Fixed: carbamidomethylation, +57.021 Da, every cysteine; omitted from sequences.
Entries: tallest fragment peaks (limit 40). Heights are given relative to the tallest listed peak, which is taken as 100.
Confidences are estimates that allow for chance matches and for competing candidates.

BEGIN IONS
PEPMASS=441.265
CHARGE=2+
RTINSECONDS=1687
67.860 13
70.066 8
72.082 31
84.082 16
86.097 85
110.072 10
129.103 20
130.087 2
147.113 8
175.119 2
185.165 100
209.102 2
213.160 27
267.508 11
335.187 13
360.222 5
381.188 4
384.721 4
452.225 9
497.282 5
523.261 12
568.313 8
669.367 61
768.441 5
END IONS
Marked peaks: 185.165 a_2 | 86.097 immonium L/I | 669.367 y_7 | 72.082 immonium V | 213.160 b_2 | 129.103 y_1-18 | 84.082 immonium K-17 | 335.187 y_7^2 | 110.072 immonium H | 147.113 y_1 | 568.313 y_6 | 360.222 y_4 | 497.282 y_5 | 768.441 y_8 | 381.188 internal TAHA | 384.721 y_8^2 | 130.087 y_1-17 | 209.102 internal AH
Matches:
#1 LVTAHAAAK - 99%
Mods: none
Elemental formula: C39H68N12O11
Calculated monoisotopic mass: 880.5131 Da
Bonds covered: 6 of 8
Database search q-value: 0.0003
Source protein: C4-dicarboxylate ABC transporter (PP_3954, Q88FX3)
Observed mass: 880.515 Da
Order taken from the database: none

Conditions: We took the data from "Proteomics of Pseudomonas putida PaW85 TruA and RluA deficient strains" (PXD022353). Sample source (organism): Pseudomonas putida KT2440. Experimental condition: strain: PaW85 (KT2440 isogenic); material: whole cells; genotype: wild type; medium: M9 glucose + casamino acids; time: mid-log phase. Proteins were cut into peptides with trypsin. Instrument | LTQ Orbitrap XL.